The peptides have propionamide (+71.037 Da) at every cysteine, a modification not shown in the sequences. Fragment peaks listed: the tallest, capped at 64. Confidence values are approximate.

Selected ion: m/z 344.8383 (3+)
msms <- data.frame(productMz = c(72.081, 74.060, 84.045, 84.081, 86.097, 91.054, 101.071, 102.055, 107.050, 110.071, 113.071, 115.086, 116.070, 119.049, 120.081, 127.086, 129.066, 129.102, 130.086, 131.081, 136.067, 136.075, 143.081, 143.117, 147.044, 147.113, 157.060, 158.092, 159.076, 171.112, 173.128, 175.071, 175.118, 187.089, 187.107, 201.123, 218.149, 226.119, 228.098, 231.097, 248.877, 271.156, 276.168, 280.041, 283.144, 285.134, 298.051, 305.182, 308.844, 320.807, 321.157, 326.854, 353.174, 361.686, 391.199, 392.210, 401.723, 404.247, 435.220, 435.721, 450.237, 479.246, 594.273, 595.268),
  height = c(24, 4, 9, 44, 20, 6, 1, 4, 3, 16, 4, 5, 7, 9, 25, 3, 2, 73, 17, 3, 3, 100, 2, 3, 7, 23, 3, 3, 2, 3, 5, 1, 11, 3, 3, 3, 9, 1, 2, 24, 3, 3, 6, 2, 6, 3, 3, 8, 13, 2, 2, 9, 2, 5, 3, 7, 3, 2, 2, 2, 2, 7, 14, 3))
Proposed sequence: YFKN[Deamidated]SSSAK
Confidence: very strong, 99%
Other candidates: none close
Monoisotopic mass: 1031.4924 Da
Intensity explained: 59%
Backbone bonds with an ion: 8 of 8
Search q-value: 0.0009
Source protein: Versican core protein (VCAN, P13611)
Protein positions: 3366-3374
Annotation:
- 74.06: y1(2+)
- 84.08: K-NH3 immonium
- 120.08: F immonium
- 129.10: y1-H2O
- 130.09: y1-NH3
- 136.08: Y immonium
- 147.11: y1
- 201.12: y2-NH3
- 218.15: y2
- 283.14: a2
- 305.18: y3
- 353.17: y7-NH3(2+)
- 361.69: y7(2+)
- 391.20: int FKN[Deamidated]
- 392.21: y4
- 435.22: y8(2+)
- 435.72: y8(2+) 13C
- 479.25: y5
- 594.27: y6

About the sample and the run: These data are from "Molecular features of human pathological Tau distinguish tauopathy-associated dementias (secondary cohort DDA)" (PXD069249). The sample under study is from Homo sapiens. Pathological Tau was isolated from post-mortem brain tissue of people with different tauopathies to find disease-specific molecular features. This subset compares progressive supranuclear palsy, corticobasal degeneration and Pick's disease in one brain region (Brodmann area 39). Sample details: material: brain tissue, Brodmann area 39; extract: sarkosyl-insoluble fraction; clinical group: progressive supranuclear palsy. Protease for the digest: trypsin. Fragmentation: HCD; instrument: Q Exactive HF.